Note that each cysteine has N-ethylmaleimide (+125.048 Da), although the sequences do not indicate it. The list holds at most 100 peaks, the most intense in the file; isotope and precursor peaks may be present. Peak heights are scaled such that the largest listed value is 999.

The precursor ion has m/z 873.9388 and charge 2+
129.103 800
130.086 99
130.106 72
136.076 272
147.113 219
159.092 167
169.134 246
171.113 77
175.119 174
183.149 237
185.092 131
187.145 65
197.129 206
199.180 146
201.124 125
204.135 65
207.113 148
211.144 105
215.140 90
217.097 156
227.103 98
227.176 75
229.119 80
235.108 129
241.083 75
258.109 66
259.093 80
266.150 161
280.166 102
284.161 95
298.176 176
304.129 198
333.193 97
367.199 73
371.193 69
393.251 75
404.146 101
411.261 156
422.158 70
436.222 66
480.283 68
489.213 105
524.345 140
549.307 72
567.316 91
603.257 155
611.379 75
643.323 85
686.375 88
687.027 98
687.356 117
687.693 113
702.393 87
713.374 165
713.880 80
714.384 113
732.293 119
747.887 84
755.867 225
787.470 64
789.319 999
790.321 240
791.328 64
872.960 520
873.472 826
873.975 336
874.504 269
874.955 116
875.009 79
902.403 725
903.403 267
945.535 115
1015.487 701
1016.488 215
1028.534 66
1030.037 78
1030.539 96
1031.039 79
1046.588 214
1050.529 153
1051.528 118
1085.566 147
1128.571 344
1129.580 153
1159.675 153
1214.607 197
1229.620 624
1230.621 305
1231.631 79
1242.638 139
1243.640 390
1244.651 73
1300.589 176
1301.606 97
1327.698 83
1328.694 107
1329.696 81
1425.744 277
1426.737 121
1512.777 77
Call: FSSPVTLILGENGCGK
Probability correct: 99%
Also possible: none in contention
Modified residues: only the fixed ones; Monoisotopic mass: 1745.8658 Da; Bonds covered: 13 of 15; Order taken from the database: F1-S2, G13-C14
Fragment matches:
- 147.113: y1
- 204.135: y2
- 489.213: y4
- 603.257: y5
- 732.293: y6
- 789.319: y7
- 902.403: y8
- 1015.487: y9
- 1128.571: y10
- 1229.620: y11
- 1328.694: y12
- 1425.744: y13
- 713.374: y13^2+
- 1512.777: y14
- 235.108: b2
- 129.103: y1-18
- 130.086: y1-17
- 747.887: y14-18^2+
- 217.097: b2-18
- 304.129: b3-18
- 207.113: a2
- 266.150: internal SPV-18
- 280.166: internal PVT-18
- 284.161: internal SPV
- 298.176: internal PVT
- 371.193: internal SSPV
- 411.261: internal PVTL
- 524.345: internal PVTLI
- 130.106: y1-18 13C
- 713.880: y13^2+ 13C
- 714.384: y13^2+ 13C2
- 790.321: y7 13C
- 791.328: y7 13C2
- 903.403: y8 13C
- 1016.488: y9 13C
- 1129.580: y10 13C
- 1230.621: y11 13C
- 1231.631: y11 13C2
- 1329.696: y12 13C
- 1426.737: y13 13C

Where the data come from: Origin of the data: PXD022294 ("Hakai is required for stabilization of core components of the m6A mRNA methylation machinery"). The sample originates from Drosophila melanogaster. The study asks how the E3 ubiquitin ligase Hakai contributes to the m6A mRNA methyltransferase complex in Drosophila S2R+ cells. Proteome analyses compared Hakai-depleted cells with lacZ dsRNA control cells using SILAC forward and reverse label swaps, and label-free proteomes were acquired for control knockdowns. The sample: strain: S2R+; material: cells; genotype: control knockdown (lacZ dsRNA). The enzyme used for digestion was trypsin. The mass spectrometer used was Q Exactive Plus, with HCD as the fragmentation method.